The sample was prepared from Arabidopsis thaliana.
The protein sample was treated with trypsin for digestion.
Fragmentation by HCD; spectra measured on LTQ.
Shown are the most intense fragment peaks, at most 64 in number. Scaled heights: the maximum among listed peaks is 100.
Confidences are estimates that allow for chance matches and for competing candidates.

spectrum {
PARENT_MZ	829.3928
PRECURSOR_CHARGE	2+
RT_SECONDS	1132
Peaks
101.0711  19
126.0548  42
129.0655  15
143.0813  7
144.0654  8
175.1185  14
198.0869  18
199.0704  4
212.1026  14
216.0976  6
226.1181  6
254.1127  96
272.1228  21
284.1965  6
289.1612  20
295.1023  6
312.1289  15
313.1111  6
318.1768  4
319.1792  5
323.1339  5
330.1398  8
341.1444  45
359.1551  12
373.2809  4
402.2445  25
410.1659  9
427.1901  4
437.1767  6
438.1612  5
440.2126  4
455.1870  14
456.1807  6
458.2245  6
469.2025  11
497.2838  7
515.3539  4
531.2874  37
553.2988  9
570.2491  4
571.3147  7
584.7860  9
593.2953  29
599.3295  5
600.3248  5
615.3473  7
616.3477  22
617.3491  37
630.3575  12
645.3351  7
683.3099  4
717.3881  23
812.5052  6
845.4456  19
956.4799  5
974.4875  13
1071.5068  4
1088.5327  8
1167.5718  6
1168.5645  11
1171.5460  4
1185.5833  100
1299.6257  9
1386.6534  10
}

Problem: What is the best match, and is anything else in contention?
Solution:
- [+42.0106]-TQSNPNEQSVELNR, 99%

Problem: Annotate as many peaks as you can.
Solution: 1185.5833: y10+, 254.1127: b2-H2O+, 341.1444: b3-H2O+, 531.2874: y4+, 593.2953: y10++, 402.2445: y3+, 717.3881: y6+, 272.1228: b2+, 289.1612: y2+, 845.4456: y7+, 101.0711: Imm-Q, 198.0869: internal-QS-H2O, 312.1289: internal-QSN-H2O, 455.1870: b4-H2O+, 212.1026: internal-NP, 175.1185: y1+, 974.4875: y8+, 359.1551: b3+, 630.3575: y5+, 469.2025: internal-PNEQ, 1168.5645: y10-NH3+, 1386.6534: y12+, 1299.6257: y11+, 584.7860: y10-NH3++, 1088.5327: y9+, 330.1398: internal-QSN, 144.0654: b1+, 216.0976: internal-QS, 1167.5718: y10-H2O+, 956.4799: y8-H2O+, 570.2491: b5+, 1071.5068: y9-NH3+, 427.1901: internal-QSNP